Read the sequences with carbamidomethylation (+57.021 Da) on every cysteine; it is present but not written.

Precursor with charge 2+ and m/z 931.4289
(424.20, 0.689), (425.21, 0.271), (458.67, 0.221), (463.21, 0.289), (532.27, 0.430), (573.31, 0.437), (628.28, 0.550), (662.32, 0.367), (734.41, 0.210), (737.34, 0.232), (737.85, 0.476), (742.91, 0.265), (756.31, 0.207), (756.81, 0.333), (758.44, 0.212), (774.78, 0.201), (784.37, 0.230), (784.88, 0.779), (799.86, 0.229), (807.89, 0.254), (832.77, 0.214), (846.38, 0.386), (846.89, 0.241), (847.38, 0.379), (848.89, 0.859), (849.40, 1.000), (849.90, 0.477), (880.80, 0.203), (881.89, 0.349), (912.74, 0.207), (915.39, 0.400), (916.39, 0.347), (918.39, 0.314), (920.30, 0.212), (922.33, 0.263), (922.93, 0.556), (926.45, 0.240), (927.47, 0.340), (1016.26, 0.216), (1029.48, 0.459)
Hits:
#1 VAVM[Oxidation]DSDTTGKLGFEEF (0.50)
#2 VSVMDSDTTGKLGFEEF (0.45)
Different peptides fit this precursor.
Measured neutral mass: 1860.843 Da
Marked peaks under the best match: 424.20 is y3+ | 628.28 is y5+ | 532.27 is b5+ | 846.38 is y15++ | 881.89 is y16++ | 425.21 is y3+ M+1 | 922.33 is precursor-H2O++ | 926.45 is y8+ | 784.37 is b15++ | 734.41 is b7+

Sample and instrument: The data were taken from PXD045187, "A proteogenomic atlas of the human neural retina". The sample under study is from Homo sapiens. Retina homogenised, reduced/alkylated, in-solution digestion with trypsin, chymotrypsin or LysC+AspN; Evosep One C18 (30 samples/day), timsTOF Pro 2, positive mode dda-PASEF. Sample details: material: neural retina; clinical group: healthy (no visual impairment). The proteins had been digested by chymotrypsin. Measurements were performed with timsTOF Pro 2 as the instrument. Fragment tolerance: 0.5 m/z.